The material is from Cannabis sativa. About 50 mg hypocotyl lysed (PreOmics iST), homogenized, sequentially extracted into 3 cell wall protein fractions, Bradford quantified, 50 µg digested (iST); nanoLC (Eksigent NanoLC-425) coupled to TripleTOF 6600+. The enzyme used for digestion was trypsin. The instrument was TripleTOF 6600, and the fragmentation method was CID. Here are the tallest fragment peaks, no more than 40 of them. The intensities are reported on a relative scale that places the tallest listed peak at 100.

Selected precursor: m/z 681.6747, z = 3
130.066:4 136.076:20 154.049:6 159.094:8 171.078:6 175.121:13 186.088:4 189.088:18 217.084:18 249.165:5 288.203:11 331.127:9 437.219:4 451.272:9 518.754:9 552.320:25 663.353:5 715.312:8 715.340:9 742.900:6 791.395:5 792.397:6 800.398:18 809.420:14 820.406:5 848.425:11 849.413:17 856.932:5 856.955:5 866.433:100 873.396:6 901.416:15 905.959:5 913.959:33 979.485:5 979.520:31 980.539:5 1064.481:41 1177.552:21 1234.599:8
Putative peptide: SENLDRWYLGQETYLR, high
Molecular formula: C91H135N25O29
Monoisotopic mass: 2041.9858 Da
Explained intensity: 88%
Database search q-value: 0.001
Peak labels: 136.08 = imm(Y), 159.09 = imm(W), 175.12 = y1, 186.09 = internal GQ, 189.09 = a2, 217.08 = b2, 288.20 = y2, 331.13 = b3, 451.27 = y3, 552.32 = y4, 663.35 = y5-H2O, 715.34 = b6, 742.90 = y11(2+), 791.40 = y6-H2O, 792.40 = y6-NH3, 800.40 = y12(2+), 809.42 = y6, 848.43 = y7-H2O, 849.41 = y7-NH3, 856.93 = y13(2+), 866.43 = y7, 901.42 = b7, 913.96 = y14(2+), 979.52 = y8, 980.54 = y8+i, 1064.48 = b8, 1177.55 = b9, 1234.60 = b10